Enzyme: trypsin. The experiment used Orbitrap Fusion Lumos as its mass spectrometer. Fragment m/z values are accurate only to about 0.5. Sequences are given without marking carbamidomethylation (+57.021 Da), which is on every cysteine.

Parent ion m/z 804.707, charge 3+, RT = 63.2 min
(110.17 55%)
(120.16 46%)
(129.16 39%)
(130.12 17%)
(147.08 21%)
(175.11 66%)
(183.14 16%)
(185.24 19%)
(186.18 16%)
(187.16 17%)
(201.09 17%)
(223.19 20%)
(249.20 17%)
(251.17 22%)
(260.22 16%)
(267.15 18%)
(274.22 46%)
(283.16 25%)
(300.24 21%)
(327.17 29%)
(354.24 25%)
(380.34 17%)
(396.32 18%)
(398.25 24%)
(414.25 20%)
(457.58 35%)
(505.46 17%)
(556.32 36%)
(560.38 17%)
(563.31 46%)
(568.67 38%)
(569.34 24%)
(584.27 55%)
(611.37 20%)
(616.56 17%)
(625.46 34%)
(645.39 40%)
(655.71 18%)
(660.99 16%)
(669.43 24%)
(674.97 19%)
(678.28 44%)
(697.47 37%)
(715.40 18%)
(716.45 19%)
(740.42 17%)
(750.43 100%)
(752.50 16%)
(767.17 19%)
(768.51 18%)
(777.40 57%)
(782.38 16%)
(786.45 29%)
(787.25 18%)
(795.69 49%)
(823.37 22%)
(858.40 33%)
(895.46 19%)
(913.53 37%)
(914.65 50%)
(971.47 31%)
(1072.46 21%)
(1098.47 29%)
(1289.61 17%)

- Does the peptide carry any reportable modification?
  No, none.

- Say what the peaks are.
  y1 +R at 175.11 | y2 +V at 274.22 | y4 +CE at 563.31 | y5 +D at 678.28 | y6 +V at 777.40 | y8 +GH at 971.47 | y9 +T at 1072.46 | y11 +GC at 1289.61 | y11^2+ at 645.39 | y15^2+ at 858.40 | y20^3+ at 767.17 | b5 at 584.27 | b6 +I at 697.47 | b8 +SE at 913.53 | b3-H2O at 300.24 | b8-H2O at 895.46 | a5 at 556.32 | a6 at 669.43 | b8^2+ or y7^2+ at 457.58 | immonium H at 110.17 | immonium F at 120.16

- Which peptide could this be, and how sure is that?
  LGFEHISEPLGCTGHVDCEVR, secure

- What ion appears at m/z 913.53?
  m/z 913.53 represents b8, namely the first 8 residues (LGFEHISE), charge 1+.

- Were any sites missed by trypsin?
  No, none.

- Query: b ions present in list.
  b5, b6 and b8.